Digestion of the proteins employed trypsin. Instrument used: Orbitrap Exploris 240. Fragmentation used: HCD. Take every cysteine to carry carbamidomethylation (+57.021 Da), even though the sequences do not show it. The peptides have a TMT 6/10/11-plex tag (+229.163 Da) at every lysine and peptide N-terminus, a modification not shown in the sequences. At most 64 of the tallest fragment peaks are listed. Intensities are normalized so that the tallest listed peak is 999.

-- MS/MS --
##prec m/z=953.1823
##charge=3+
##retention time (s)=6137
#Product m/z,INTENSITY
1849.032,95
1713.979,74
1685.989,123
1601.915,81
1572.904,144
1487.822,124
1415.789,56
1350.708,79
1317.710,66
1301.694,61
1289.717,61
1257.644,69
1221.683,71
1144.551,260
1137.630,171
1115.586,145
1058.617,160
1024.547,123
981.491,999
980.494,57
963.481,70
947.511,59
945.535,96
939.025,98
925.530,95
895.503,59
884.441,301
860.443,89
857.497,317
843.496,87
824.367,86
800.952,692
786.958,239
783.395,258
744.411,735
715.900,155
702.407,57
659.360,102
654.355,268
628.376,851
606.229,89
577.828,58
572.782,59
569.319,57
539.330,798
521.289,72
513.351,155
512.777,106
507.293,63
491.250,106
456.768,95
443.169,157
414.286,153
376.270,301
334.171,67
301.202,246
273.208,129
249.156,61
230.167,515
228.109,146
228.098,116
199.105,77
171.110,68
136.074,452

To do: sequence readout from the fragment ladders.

Neutral precursor mass: 2856.525 Da, from m/z 953.1823 at charge 3+.

The y ladder begins at 19.018 (water plus a proton) and is read from the C-terminus:
y1 376.270: +357.252 = K(+229.16)
y2 539.330: +163.060 = Y
y3 654.355: +115.025 = D
y4 783.395: +129.040 = E
y5 884.441: +101.046 = T
y6 981.491: +97.050 = P
y7 1144.551: +163.060 = Y
y8 1257.644: +113.093 = L/I
Taking the last y ion from MH+ leaves 1599.89 = an unread stretch

For the b series, read from the N-terminus and start from a proton (1.007):
b1 301.202: +300.195 = A with the terminal +229.16
b2 414.286: +113.084 = L/I
b3 513.351: +99.065 = V
b4 628.376: +115.025 = D
b? 1317.710: +689.334 = an unread stretch
b? 1487.822: +170.112 = possibly A + V, or G + L/I
b? 1713.979: +226.157 = maybe L/I + L/I

Across the two ladders, b 1487.822 to the complement of y 1257.644: 113.07 = L/I

Result: ALVD{689.334}{170.112}LLYPTEDYK, incomplete where a mass is shown. L stands for leucine or isoleucine, which have the same mass.

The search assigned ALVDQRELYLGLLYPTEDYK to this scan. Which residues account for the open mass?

Gap 689.334 -> QRELY (689.350)
Gap 170.112 -> LG (170.106)
The peptide's calculated mass is 2856.568 Da.

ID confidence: near certain
Fragment annotation:
Y immonium	136.074
int LG	171.110
int PT	199.105
cleaved tag	230.167
a1	273.208
b1	301.202
int YLG	334.171
y1	376.270
b2	414.286
int PTED	443.169
b6++	456.768
y6++	491.250
b7-NH3++	512.777
b3	513.351
b7++	521.289
y2	539.330
b8-NH3++	569.319
y7++	572.782
b8++	577.828
int PTEDY	606.229
b4	628.376
y3	654.355
b9++	659.360
b10++	715.900
b11++	744.411
y4	783.395
b12++	800.952
b13++	857.497
y5	884.441
b6-NH3	895.503
b14++	939.025
precursor-NH3+++	947.511
y6-H2O	963.481
y6	981.491
b7-NH3	1024.547
y16++	1115.586
b8-NH3	1137.630
y7	1144.551
y8	1257.644
a9	1289.717
b9	1317.710
b11	1487.822
a13	1685.989
b13	1713.979